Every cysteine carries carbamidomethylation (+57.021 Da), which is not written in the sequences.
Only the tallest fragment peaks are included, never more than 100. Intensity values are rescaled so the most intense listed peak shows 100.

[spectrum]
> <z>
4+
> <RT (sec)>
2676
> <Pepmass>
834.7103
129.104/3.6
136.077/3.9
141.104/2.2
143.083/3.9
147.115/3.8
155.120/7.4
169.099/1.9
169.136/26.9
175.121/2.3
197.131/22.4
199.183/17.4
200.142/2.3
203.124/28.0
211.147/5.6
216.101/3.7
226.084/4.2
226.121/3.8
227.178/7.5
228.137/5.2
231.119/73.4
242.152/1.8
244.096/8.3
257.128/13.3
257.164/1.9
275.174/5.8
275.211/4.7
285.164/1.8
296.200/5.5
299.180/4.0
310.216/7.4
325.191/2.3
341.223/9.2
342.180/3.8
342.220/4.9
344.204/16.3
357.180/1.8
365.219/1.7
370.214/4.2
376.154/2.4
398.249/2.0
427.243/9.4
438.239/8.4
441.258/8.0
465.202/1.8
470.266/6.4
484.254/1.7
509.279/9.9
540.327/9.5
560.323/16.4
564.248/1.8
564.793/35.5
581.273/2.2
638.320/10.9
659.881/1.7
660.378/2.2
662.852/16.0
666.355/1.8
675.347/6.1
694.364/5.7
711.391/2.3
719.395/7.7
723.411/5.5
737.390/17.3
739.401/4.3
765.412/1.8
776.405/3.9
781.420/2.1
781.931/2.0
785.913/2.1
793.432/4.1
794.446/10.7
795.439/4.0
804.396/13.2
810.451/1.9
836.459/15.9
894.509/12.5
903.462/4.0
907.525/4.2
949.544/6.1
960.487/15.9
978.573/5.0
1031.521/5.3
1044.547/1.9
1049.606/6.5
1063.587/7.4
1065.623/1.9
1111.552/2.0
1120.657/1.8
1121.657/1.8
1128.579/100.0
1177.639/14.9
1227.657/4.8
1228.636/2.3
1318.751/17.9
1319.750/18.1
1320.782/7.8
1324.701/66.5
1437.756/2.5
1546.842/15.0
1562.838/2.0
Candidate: [Acetyl]-DLLPLLPGTIAGEIESKAANLNNLVVEAYQK (prob. 0.90)
PTMs: acetylation on the N-terminus; Monoisotopic mass: 3334.8024 Da; Precursor error: +2.9 ppm; Matched intensity: 14%; Species: Homo sapiens
Fragment matches: 129.10 is y1-H2O; 136.08 is imm. Y; 147.12 is y1; 257.16 is y2-H2O; 275.17 is y2; 438.24 is y3; 509.28 is y4; 638.32 is y5; 737.39 is y6; 765.41 is y14-NH3++; 836.46 is y7; 949.54 is y8; 1063.59 is y9; 1177.64 is y10; 1546.84 is y14

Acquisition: Taxonomy: Homo sapiens. enzyme=trypsin. The method of fragmentation was HCD.